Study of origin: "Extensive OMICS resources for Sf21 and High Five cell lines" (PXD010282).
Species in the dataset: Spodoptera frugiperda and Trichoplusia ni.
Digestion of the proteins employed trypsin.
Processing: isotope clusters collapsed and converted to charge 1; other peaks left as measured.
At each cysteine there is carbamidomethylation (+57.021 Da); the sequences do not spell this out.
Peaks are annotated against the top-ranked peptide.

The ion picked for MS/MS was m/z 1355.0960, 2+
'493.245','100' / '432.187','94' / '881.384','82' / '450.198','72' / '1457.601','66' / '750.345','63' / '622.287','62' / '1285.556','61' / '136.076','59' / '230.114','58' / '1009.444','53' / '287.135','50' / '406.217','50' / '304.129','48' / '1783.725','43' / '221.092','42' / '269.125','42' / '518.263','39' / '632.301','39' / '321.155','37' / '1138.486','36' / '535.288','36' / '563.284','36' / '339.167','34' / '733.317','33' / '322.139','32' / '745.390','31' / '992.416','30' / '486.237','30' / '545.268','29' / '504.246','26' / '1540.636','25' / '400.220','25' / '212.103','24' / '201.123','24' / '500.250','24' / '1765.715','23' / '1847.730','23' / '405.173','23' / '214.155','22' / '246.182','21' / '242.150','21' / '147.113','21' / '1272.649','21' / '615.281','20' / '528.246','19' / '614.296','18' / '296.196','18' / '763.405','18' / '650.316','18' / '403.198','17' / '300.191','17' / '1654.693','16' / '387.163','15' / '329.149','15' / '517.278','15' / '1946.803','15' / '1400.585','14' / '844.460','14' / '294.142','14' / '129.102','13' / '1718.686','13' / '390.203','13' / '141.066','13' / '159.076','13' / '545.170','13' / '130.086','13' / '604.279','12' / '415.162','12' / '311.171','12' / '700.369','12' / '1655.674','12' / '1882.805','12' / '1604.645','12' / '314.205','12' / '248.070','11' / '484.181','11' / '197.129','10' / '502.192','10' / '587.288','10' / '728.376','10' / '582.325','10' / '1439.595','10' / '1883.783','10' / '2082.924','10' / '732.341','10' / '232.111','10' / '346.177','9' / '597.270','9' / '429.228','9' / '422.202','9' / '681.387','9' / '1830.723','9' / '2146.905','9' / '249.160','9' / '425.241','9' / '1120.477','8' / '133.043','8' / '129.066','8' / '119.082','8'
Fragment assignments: y1 +K = 147.113 | y2 +V = 246.182 | y3 +C = 406.217 | y4 +S = 493.245 | y5 +E = 622.287 | y6 +Q = 750.345 | y7 +M = 881.384 | y8 +Q = 1009.444 | y9 +E = 1138.486 | y10 +F = 1285.556 | y11 +D = 1400.585 | y12 +G = 1457.601 | y13 +M[+15.9949] = 1604.645 | y14 +N = 1718.686 | y15 +E = 1847.730 | y16 +V = 1946.803 | y18 +SL = 2146.905 | b2 +YG = 221.092 | b3 +T = 322.139 | b4 +Q = 450.198 | b5 +I = 563.284 | b6 +S = 650.316 | b7 +L = 763.405 | y1-H2O = 129.102 | y1-NH3 = 130.086 | y5-H2O = 604.279 | y6-H2O = 732.341 | y6-NH3 = 733.317 | y8-NH3 = 992.416 | y9-H2O = 1120.477 | y12-H2O = 1439.595 | y13-CH4SO = 1540.636 | y14-CH4SO = 1654.693 | y15-CH4SO = 1783.725 | y16-CH4SO = 1882.805 | y18-CH4SO = 2082.924 | b3-H2O = 304.129 | b4-H2O = 432.187 | b5-H2O = 545.268 | b6-H2O = 632.301 | b7-H2O = 745.390 | b8-H2O = 844.460 | a3 = 294.142 | a4 = 422.202 | a5 = 535.288 | internal GT-H2O = 141.066 | internal GT = 159.076 | internal IS = 201.123 | internal TQ-H2O = 212.103 | internal QI-CO = 214.155 | internal TQ = 230.114 | internal QI = 242.150 | internal SC = 248.070 | internal GTQ-H2O = 269.125 | internal GTQ = 287.135 | internal SLV = 300.191 | internal GTQI = 400.220 | imm C(cam) = 133.043 | imm Y = 136.076
Proposed peptide: YGTQISLVENM[+15.9949]GDFEQMQESCVK (confident)
Modified residues: oxidation on M11
Molecular formula: C113H177N29O42S3
Error: +0.2 ppm
Intensity explained: 74%
Backbone bonds with an ion: 21 of 22
Precursor neutral mass: 2708.177 Da